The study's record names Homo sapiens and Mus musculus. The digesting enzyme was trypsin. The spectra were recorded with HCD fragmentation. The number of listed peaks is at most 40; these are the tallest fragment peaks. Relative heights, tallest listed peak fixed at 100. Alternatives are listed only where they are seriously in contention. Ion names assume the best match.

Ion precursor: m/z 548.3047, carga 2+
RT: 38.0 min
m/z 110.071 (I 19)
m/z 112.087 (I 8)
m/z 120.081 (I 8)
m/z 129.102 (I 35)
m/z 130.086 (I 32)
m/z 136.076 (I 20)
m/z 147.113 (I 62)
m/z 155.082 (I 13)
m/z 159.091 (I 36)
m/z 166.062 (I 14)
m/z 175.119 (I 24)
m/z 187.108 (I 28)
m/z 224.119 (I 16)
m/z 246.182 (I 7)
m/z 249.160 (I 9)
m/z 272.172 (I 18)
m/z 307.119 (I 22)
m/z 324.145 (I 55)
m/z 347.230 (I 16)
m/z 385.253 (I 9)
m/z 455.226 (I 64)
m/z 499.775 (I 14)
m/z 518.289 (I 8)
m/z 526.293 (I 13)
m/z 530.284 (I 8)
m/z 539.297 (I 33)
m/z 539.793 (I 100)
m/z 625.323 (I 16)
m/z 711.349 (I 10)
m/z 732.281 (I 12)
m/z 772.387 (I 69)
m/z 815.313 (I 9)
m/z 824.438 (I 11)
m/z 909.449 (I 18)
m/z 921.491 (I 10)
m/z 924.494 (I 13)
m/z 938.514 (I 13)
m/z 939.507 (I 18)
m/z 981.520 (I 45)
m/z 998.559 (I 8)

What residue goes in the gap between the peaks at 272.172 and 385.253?
gap=113.081; residue=leucine or isoleucine (L/I); residue mass=113.084

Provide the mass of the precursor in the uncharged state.
Result 1094.595 Da; calc: (m/z − 1.00728) × 2.

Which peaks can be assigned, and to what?
175.119	y1 +R
272.172	y2 +P
385.253	y3 +L
499.775	y10++
155.082	b2 +PG
711.349	b8
824.438	b9 +L
921.491	b10 +P
924.494	y9-NH3
981.520	y10-NH3
539.297	precursor-H2O++
539.793	precursor-NH3++
112.087	imm(R-NH3)

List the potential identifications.
PGGGGTQRLPR - 99%

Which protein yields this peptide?
Methylglutaconyl-CoA hydratase, mitochondrial (AUH, Q13825, Homo sapiens), residues 216 to 226 (not unique: other genes encoding it, 1).

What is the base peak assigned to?
The identity of the m/z 539.793 peak is precursor-NH3++: the whole peptide after loss of ammonia.

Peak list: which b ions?
b2, b8, b9 and b10.